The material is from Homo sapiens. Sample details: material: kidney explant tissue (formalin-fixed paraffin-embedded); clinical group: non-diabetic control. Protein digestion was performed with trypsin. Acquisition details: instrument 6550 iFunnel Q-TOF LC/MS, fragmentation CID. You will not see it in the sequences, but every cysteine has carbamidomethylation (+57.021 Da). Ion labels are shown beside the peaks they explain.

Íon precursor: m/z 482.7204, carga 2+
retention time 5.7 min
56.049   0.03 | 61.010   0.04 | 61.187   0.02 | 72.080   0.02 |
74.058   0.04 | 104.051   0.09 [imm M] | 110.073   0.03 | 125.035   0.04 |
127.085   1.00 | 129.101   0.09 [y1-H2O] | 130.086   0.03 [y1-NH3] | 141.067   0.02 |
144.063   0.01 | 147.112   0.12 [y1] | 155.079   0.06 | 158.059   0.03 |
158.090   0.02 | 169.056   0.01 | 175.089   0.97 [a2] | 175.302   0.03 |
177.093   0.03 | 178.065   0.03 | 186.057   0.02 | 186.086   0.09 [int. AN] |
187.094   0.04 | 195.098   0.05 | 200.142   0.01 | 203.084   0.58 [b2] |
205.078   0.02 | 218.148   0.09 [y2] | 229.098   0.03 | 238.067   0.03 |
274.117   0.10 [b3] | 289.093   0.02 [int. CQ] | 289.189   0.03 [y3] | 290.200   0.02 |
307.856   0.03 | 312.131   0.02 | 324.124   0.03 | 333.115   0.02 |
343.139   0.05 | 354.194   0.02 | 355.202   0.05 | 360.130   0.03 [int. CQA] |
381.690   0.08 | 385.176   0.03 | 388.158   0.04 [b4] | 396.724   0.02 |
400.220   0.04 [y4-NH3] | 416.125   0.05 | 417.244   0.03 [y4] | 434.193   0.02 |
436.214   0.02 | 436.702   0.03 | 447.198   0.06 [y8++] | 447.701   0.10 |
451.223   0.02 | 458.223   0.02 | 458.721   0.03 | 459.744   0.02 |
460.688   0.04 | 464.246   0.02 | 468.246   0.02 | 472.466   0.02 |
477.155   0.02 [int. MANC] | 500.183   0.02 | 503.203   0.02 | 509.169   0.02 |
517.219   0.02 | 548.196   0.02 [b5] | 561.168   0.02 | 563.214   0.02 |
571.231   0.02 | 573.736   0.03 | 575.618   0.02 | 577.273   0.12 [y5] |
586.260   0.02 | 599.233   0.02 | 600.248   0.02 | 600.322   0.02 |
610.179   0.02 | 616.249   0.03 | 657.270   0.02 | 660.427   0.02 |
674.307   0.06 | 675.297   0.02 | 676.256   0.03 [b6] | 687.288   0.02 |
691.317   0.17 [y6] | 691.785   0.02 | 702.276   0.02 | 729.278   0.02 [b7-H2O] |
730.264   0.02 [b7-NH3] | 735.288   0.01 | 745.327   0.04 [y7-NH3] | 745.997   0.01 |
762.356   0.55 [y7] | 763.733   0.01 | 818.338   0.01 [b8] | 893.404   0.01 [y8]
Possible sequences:
1) AMANCQAAK, probability 99%
Intensity explained: 54%; Backbone bonds with an ion: 8 of 8; Organism: Homo sapiens; Order not fixed by the main ion series: none